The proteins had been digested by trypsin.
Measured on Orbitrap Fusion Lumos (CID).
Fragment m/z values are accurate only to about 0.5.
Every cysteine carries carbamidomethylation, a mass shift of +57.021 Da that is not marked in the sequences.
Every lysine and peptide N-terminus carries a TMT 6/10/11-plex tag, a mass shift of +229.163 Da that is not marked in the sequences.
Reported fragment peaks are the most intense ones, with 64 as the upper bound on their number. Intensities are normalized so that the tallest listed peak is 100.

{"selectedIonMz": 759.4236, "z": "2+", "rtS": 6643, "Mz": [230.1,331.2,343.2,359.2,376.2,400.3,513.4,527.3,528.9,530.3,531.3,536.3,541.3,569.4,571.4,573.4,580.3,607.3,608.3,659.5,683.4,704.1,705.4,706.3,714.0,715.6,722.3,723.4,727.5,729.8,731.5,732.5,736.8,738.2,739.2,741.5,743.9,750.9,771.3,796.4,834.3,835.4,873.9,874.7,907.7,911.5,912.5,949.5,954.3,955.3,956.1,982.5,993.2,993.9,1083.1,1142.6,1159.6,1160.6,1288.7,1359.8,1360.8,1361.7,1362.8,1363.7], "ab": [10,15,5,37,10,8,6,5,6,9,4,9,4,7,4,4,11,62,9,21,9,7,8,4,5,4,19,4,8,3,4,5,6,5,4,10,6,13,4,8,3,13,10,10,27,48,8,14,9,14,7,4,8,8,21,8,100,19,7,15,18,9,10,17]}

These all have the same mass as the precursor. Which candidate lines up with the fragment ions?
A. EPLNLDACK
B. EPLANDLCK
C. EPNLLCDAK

A fits best.

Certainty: almost certain
What each peak is: 376.2 [y1+]; 536.3 [y2+]; 607.3 [y3+]; 722.3 [y4+]; 835.4 [y5+]; 949.5 [y6+]; 1159.6 [y8+]; 580.3 [y8++]; 359.2 [b1+]; 569.4 [b3+]; 683.4 [b4+]; 796.4 [b5+]; 911.5 [b6+]; 982.5 [b7+]; 705.4 [y4-NH3+]; 331.2 [a1+]; 541.3 [a3+]; 608.3 [y3+ M+1]; 706.3 [y4-NH3+ M+1]; 723.4 [y4+ M+1]; 912.5 [b6+ M+1]; 1160.6 [y8+ M+1]